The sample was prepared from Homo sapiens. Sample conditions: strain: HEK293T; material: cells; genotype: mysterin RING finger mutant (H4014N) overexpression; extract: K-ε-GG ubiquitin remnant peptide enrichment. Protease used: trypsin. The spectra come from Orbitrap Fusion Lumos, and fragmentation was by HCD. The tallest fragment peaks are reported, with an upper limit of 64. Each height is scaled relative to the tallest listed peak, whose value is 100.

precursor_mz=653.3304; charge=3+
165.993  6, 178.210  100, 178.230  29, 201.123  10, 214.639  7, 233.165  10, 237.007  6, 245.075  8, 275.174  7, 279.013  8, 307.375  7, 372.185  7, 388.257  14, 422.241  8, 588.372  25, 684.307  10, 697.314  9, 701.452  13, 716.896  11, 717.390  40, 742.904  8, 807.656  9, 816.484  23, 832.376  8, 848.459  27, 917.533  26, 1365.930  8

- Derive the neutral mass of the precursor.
  Taking the proton mass 1.00728 off the m/z and then multiplying by 3 gives 1956.969 Da.

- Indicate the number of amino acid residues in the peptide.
  15 residues in total.

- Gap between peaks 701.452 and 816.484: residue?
  It works out to 115.032, which fits aspartate (D) (residue mass 115.027).

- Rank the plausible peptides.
  #1 EDIK[GG]DYYTDLSILQK | 99%

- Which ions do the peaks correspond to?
  * 245.075 = b2
* 275.174 = y2
* 388.257 = y3
* 588.372 = y5
* 697.314 = b5-18
* 701.452 = y6
* 816.484 = y7
* 848.459 = y13-18(2+)
* 917.533 = y8

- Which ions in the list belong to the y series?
  y2, y3, y5, y6, y7 and y8.

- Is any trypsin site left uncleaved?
  No, none.

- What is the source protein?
  Apoptotic protease-activating factor 1 (APAF1, O14727), residues 377 to 391.

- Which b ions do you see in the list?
  b2.